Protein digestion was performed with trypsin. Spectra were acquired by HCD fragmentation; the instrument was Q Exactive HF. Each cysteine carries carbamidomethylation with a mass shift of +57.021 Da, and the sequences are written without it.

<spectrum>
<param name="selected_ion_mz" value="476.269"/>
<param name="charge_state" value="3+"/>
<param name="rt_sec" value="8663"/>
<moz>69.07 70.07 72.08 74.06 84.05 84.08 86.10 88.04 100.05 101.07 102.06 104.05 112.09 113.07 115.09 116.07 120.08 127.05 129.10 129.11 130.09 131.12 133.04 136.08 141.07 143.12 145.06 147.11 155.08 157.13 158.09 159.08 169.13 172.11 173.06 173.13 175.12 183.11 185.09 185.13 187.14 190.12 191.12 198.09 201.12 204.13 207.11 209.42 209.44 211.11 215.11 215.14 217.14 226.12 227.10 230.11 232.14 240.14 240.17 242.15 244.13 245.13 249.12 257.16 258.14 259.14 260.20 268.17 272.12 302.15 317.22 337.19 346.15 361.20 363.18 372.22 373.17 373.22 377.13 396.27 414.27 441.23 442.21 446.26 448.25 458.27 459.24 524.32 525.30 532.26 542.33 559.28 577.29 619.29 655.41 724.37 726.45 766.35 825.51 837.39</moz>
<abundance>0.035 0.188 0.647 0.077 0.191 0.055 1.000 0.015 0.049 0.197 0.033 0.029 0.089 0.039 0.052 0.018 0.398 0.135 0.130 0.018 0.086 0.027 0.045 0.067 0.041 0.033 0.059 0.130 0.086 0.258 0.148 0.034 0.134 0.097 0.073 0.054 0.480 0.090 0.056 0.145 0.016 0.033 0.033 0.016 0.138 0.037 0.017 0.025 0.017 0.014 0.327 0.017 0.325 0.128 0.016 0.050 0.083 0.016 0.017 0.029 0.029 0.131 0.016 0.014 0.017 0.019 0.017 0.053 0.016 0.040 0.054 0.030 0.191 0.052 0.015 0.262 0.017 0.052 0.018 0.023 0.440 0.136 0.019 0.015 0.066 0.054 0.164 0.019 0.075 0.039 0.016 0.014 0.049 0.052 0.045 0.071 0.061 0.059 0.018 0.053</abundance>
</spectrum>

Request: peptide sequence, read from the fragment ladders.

Charge 3+ and m/z 476.269 put the neutral mass of the precursor at 1425.785 Da.

y ladder (C-terminus first), start = water + proton (19.018):
y1 147.11: +128.09 = K
y2 260.20: +113.09 = L/I
y3 317.22: +57.02 = G
y4 414.27: +97.05 = P
y5 542.33: +128.06 = Q
y6 655.41: +113.08 = L/I
y7 726.45: +71.04 = A
y8 825.51: +99.06 = V
Gap from the last y ion to MH+: 601.28 = an unassigned stretch

b series from the N-terminal end, starting value H+ (1.007):
b2 173.06: +172.05 = a gap consistent with D + G
b3 272.12: +99.06 = V
b4 373.17: +101.05 = T

From b 373.17, y 825.51 and the neutral mass: 229.12 = a gap consistent with Q + T

These steps get as far as <172.05>VT<229.12>VALQPGLK, leaving the gaps open. L is written for L/I.

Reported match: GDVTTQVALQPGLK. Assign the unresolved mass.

- GD: calculated 172.048, observed 172.05
- TQ: calculated 229.106, observed 229.12
Peptide mass: 1425.783 Da (calculated).

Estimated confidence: very high, 99%
Assigned peaks:
ion	m/z
immonium L/I	86.10
immonium V	72.08
y4	414.27
immonium Q	101.07
immonium Q-NH3	84.05
immonium P	70.07
y1-H2O	129.10
y1	147.11
y1-NH3	130.09
y1++	74.06
y5-NH3	525.30
b2	173.06
y7	726.45
a2	145.06
immonium K-NH3	84.08
y3	317.22
internal-PGL	268.17
y6	655.41
a3	244.13
y8	825.51
b4	373.17
y2	260.20
b3	272.12
y5	542.33
immonium D	88.04
Probable co-eluting peptide: IAFSCPQK [z=2] - b2 185.13, y3 372.22, y4 532.26, y5 619.29, y6 766.35, y7 837.39